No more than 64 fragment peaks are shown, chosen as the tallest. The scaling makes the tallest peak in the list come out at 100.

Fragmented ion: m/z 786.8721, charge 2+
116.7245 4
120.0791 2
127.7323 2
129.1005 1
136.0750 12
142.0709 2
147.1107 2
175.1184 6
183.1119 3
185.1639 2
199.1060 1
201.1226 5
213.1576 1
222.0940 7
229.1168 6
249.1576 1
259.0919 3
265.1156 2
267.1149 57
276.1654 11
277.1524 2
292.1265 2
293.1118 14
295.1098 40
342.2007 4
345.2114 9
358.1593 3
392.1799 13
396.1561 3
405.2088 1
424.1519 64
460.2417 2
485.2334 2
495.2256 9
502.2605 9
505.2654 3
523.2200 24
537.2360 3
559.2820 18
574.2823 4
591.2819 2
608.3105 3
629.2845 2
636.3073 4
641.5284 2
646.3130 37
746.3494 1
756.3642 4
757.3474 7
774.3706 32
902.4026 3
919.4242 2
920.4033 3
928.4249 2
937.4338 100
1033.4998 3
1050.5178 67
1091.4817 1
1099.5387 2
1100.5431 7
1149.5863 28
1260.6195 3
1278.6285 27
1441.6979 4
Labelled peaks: y1 +R at 175.12 | y2 +T at 276.17 | y3 +E at 405.21 | y4 +P at 502.26 | y5 +G at 559.28 | y6 +S at 646.31 | y7 +Q at 774.37 | y8 +Y at 937.43 | y9 +I at 1050.52 | y10 +V at 1149.59 | y11 +E at 1278.63 | y12 +Y at 1441.70 | b2 +MY at 295.11 | b3 +E at 424.15 | b4 +V at 523.22 | b5 +I at 636.31 | y4-NH3 at 485.23 | y6-NH3 at 629.28 | y7-H2O at 756.36 | y7-NH3 at 757.35 | y8-H2O at 919.42 | y8-NH3 at 920.40 | y9-NH3 at 1033.50 | y11-H2O at 1260.62 | a2 at 267.11 | a3 at 396.16 | a4 at 495.23 | a5 at 608.31 | int. VI-CO at 185.16 | int. EV-CO at 201.12 | int. VI at 213.16 | int. EV at 229.12 | int. IY-CO at 249.16 | int. YE-CO at 265.12 | int. IY at 277.15 | int. YQ at 292.13 | int. YE at 293.11 | int. EVI at 342.20 | int. YEV at 392.18 | int. YEVI at 505.27 | imm(Y) at 136.08
Suggested sequence: MYEVIYQSGPETR, 99%
Chemical formula: C69H105N17O23S
Theoretical neutral mass: 1571.7290 Da
Precursor error: +0.4 ppm
Share of listed intensity explained: 90%
Protein match: Prenylcysteine oxidase 1 (PCYOX1, A0A8C0QQV5)
Protein positions: 292-304
Residues whose order the peaks leave open: none

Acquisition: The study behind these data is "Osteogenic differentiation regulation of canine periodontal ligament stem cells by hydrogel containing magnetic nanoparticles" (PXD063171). Species sampled: Canis lupus lupus. The sample: material: periodontal ligament stem cells. For digestion, trypsin was used. Data were collected on Q Exactive.